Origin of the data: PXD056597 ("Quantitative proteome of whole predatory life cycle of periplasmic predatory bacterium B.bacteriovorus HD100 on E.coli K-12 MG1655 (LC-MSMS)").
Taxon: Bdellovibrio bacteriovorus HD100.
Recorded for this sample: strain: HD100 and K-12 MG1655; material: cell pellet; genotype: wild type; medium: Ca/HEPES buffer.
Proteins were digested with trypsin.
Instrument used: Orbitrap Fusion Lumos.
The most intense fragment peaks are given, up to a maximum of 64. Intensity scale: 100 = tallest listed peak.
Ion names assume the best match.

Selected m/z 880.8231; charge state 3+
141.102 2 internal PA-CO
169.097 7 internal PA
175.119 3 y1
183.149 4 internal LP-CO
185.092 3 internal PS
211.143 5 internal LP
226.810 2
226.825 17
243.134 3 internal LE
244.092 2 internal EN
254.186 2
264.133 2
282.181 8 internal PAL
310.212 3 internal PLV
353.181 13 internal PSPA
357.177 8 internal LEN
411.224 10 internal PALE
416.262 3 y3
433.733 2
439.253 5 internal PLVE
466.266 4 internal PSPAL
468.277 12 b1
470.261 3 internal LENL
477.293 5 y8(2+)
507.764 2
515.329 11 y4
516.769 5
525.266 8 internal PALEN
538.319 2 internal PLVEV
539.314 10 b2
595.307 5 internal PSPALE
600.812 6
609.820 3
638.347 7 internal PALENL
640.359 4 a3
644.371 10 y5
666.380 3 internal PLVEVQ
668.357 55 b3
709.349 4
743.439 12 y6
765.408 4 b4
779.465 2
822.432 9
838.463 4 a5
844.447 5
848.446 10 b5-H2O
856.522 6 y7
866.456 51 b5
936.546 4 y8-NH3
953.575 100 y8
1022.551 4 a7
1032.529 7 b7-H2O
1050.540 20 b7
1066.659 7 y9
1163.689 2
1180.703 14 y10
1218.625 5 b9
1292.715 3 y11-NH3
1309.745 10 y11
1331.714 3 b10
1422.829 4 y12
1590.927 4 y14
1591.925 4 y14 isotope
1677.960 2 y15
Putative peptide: (tmtpro)-YAEPTPSPALENLPLVEVQIR
Certainty: 99%
Chemical formula: C114[13C]7H195N27[15N]2O36 | Monoisotopic mass: 2639.4495 Da | Error: -0.8 ppm | Intensity explained: 89% | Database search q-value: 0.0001 | From protein: Outer membrane protein beta-barrel domain-containing protein (Bd3894, Q6MGN0) | Position in protein: 108-128 | Organism: Bdellovibrio bacteriovorus | Stretches of unproven order: P8-A9, Q19-I20